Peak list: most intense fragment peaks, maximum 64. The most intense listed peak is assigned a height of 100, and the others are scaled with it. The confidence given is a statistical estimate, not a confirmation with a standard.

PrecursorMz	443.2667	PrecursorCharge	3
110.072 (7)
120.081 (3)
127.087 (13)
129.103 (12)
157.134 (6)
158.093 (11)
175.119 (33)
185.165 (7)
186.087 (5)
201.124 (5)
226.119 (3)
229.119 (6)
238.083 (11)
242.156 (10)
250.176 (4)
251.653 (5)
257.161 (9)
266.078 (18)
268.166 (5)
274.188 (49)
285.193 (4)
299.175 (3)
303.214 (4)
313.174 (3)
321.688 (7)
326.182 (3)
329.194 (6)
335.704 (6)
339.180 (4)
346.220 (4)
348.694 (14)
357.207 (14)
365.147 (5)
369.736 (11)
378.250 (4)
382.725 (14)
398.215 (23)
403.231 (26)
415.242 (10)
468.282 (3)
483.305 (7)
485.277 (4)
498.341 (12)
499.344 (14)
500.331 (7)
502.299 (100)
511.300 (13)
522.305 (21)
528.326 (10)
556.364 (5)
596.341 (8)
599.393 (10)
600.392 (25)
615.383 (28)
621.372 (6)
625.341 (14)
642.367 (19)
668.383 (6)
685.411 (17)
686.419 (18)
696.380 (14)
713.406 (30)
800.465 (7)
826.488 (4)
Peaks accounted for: 175.119 is y1; 274.188 is y2; 403.231 is y3; 502.299 is y4; 251.653 is y4++; 615.383 is y5; 686.419 is y6; 800.465 is y7; 415.242 is b3; 528.326 is b4; 642.367 is b5; 321.688 is b5++; 713.406 is b6; 357.207 is b6++; 826.488 is b7; 158.093 is y1-NH3; 257.161 is y2-NH3; 485.277 is y4-NH3; 398.215 is b3-NH3; 511.300 is b4-NH3; 625.341 is b5-NH3; 313.174 is b5-NH3++; 696.380 is b6-NH3; 348.694 is b6-NH3++; 500.331 is a4; 685.411 is a6; 186.087 is internal NA; 201.124 is internal VE-CO; 229.119 is internal VE; 285.193 is internal K[Carbamyl]I
Best candidate: RSK[Carbamyl]INAIVEVR, probability 85%
Modified residues: carbamylation on K3
Theoretical neutral mass: 1326.7732 Da
Matched intensity: 64%
Protein: Small ribosomal subunit protein eS1 (rps3ae, Q6LZG0)
Protein positions: 106-116
Species: Methanococcus maripaludis
Order taken from the database: R1-K3

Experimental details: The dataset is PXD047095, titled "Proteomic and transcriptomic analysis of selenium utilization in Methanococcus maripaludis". Source organism: Methanococcus maripaludis. Experimental condition: strain: JJ (DSM 2067); genome: CP026606; material: cells; medium: McSe medium. The protein sample was treated with trypsin for digestion. Tandem mass spectra were obtained on Q Exactive by means of HCD fragmentation.